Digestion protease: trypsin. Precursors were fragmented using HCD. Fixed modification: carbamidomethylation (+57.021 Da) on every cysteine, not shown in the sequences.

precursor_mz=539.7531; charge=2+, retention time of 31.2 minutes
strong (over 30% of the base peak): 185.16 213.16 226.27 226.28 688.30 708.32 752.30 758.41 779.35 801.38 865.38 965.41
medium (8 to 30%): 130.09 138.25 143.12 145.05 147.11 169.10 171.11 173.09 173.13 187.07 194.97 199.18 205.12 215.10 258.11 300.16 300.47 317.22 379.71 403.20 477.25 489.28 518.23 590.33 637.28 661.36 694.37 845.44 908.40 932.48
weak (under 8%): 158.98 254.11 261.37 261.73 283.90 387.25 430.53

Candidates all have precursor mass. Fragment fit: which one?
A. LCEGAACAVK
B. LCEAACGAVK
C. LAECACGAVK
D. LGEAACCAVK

Answer: D, LGEAACCAVK.

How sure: confident, 99%
Ions assigned:
m/z 130.09: y1-17
m/z 143.12: a2
m/z 147.11: y1
m/z 171.11: b2
m/z 258.11: internal-GEA
m/z 300.16: b3
m/z 317.22: y3
m/z 477.25: y4
m/z 637.28: y5
m/z 708.32: y6
m/z 779.35: y7
m/z 908.40: y8
m/z 965.41: y9